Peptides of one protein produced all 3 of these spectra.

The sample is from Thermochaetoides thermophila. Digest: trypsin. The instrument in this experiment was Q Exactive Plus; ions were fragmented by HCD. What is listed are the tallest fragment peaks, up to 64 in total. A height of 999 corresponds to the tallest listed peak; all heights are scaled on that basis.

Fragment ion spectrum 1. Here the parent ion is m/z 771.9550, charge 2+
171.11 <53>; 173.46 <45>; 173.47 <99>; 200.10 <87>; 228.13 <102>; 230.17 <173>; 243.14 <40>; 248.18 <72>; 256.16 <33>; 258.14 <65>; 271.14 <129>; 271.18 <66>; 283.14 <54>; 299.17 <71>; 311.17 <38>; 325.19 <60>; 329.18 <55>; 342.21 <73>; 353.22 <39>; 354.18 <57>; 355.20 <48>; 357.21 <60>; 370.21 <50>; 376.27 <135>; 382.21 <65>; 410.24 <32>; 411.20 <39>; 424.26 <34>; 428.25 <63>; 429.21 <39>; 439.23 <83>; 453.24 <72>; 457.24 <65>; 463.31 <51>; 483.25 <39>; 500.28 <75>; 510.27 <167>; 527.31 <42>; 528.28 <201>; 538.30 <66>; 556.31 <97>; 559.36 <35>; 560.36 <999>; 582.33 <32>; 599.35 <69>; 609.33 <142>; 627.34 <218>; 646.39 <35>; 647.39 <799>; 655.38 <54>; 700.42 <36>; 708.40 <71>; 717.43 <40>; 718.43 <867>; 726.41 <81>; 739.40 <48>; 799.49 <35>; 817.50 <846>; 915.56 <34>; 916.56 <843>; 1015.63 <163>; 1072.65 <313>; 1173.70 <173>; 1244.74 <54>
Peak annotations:
* 376.27 = y1+ +K(+229.16)
* 463.31 = y2+ +S
* 560.36 = y3+ +P
* 647.39 = y4+ +S
* 718.43 = y5+ +A
* 817.50 = y6+ +V
* 916.56 = y7+ +V
* 1015.63 = y8+ +V
* 1072.65 = y9+ +G
* 1173.70 = y10+ +T
* 1244.74 = y11+ +A
* 171.11 = b2+ +VA
* 228.13 = b3+ +G
* 299.17 = b4+ +A
* 370.21 = b5+ +A
* 528.28 = b7+ +TG
* 627.34 = b8+ +V
* 726.41 = b9+ +V
* 700.42 = y5-H2O+
* 799.49 = y6-H2O+
* 453.24 = b6-H2O+
* 510.27 = b7-H2O+
* 609.33 = b8-H2O+
* 708.40 = b9-H2O+
* 271.18 = a4+
* 342.21 = a5+
* 500.28 = a7+
* 599.35 = a8+
* 200.10 = int. AGA
* 256.16 = int. GVV
* 258.14 = int. TGV
* 271.14 = int. AGAA
* 329.18 = int. ATGV
* 355.20 = int. VASP
* 357.21 = int. TGVV
* 230.17 = cleaved tag
Proposed peptides:
1) VAGAATGVVVASPSK(+229.16)	secure, 99%

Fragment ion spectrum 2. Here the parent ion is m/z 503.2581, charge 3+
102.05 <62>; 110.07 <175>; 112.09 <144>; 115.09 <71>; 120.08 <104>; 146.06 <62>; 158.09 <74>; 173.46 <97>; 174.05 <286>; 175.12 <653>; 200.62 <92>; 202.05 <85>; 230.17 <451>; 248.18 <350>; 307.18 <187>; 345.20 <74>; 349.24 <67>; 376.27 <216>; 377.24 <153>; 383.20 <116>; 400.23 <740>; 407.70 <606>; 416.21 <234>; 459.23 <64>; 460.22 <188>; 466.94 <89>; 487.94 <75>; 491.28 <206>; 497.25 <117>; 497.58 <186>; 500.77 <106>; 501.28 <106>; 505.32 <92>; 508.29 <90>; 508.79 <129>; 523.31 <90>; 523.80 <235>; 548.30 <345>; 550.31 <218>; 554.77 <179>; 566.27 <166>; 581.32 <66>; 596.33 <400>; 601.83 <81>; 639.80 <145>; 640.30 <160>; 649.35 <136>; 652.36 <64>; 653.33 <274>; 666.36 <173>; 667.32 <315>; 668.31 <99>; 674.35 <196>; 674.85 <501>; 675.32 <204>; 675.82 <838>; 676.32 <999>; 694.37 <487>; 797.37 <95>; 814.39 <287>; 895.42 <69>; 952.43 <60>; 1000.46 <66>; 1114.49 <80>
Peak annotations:
* 175.12 = y1+ +R
* 400.23 = y3+ +PQ
* 200.62 = y3++
* 307.18 = y5++ +GR
* 416.21 = y6++ +W(+31.99)
* 566.27 = y9++ +NGE
* 377.24 = b1+ +(+229.16)-F
* 491.28 = b2+ +N
* 548.30 = b3+ +G
* 895.42 = b5+ +EW(+31.99)
* 952.43 = b6+ +G
* 554.77 = b7++ +R
* 667.32 = b9++ +PQ
* 158.09 = y1-NH3+
* 383.20 = y3-NH3+
* 596.33 = y5-NH3+
* 814.39 = y6-NH3+
* 407.70 = y6-NH3++
* 1000.46 = y8-NH3+
* 1114.49 = y9-NH3+
* 349.24 = a1+
* 497.25 = prec-H2O+++
* 497.58 = prec-NH3+++
* 102.05 = Imm-E
* 112.09 = Imm-R-NH3
* 120.08 = Imm-F
* 230.17 = cleaved tag
Proposed peptides:
1) (+229.16)-FNGEW(+31.99)GRPQR	probable, 90%

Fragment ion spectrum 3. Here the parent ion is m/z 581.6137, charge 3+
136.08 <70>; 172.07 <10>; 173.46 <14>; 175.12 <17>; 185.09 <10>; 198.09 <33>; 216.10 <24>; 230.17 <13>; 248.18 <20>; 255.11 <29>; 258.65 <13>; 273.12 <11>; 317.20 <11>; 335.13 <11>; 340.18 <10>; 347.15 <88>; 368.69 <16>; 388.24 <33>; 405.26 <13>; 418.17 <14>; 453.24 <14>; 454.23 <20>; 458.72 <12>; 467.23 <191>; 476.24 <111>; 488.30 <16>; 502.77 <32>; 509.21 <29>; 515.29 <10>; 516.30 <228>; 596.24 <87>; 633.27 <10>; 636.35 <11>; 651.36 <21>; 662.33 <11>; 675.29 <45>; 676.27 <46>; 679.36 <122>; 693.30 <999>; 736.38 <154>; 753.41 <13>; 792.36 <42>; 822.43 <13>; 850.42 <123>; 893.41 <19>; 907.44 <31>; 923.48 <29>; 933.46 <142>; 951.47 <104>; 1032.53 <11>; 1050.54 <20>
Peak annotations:
* 175.12 = y1+ +R
* 509.21 = y4+ +SC(+57.02)S
* 255.11 = y4++
* 596.24 = y5+ +S
* 693.30 = y6+ +P
* 347.15 = y6++
* 792.36 = y7+ +V
* 893.41 = y8+ +T
* 317.20 = b1+ +(+229.16)-S
* 388.24 = b2+ +A
* 516.30 = b3+ +Q
* 679.36 = b4+ +Y
* 736.38 = b5+ +G
* 850.42 = b6+ +N
* 951.47 = b7+ +T
* 1050.54 = b8+ +V
* 675.29 = y6-H2O+
* 676.27 = y6-NH3+
* 662.33 = b4-NH3+
* 933.46 = b7-H2O+
* 1032.53 = b8-H2O+
* 488.30 = a3+
* 651.36 = a4+
* 822.43 = a6+
* 923.48 = a7+
* 172.07 = int. GN
* 185.09 = int. PS
* 198.09 = int. NT-H2O
* 216.10 = int. NT
* 273.12 = int. GNT
* 335.13 = int. YGN
* 136.08 = Imm-Y
* 230.17 = cleaved tag
Proposed peptides:
1) (+229.16)-SAQYGNTVPSSC(+57.02)SR	secure, 99%

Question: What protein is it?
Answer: Glucoamylase (CTHT_0002240, G0RZA2, Chaetomium thermophilum).

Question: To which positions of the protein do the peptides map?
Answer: VAGAATGVVVASPSK (95-109), FNGEWGRPQR (183-192), SAQYGNTVPSSCSR (509-522).

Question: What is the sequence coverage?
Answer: Out of 667 residues, 39; that is 6%.